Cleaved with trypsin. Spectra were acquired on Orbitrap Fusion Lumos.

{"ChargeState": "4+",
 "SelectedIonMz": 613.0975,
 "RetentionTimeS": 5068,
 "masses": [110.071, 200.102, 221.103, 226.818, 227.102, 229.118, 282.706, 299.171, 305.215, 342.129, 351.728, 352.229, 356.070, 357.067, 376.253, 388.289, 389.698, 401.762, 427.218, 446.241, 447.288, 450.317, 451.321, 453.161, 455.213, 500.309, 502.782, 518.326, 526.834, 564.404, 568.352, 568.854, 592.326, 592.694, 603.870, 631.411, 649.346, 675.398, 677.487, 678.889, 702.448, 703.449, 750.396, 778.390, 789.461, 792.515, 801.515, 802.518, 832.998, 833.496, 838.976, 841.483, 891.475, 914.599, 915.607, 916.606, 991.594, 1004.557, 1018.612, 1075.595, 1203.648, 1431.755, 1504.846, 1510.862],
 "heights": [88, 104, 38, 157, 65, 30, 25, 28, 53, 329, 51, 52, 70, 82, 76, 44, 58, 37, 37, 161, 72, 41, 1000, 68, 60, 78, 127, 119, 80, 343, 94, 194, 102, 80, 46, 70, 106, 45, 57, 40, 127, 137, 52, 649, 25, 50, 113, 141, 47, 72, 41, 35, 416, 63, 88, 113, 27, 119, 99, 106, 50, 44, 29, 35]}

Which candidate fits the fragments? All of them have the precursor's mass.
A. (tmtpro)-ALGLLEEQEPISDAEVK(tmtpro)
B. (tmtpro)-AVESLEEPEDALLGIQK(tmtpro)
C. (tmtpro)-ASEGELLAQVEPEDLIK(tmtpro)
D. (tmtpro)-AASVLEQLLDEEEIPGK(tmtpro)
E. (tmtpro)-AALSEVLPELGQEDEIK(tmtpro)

C. Matches (b and y ions) = 2 for A, 2 for B, 15 for C, 3 for D and 5 for E.

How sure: high, 99%
Fragment annotation: 200.102 int(AQ), 227.102 int(EP), 229.118 int(VE), 282.706 y2(2+), 299.171 int(AQV), 305.215 cleaved tag, 342.129 int(PED), 376.253 b1, 451.321 y1, 455.213 int(VEPE), 564.404 y2, 592.326 b3, 649.346 b4, 677.487 y3, 678.889 y9-H2O(2+), 750.396 a5, 778.390 b5, 792.515 y4, 891.475 b6, 1004.557 b7, 1018.612 y6, 1075.595 b8, 1203.648 b9, 1431.755 b11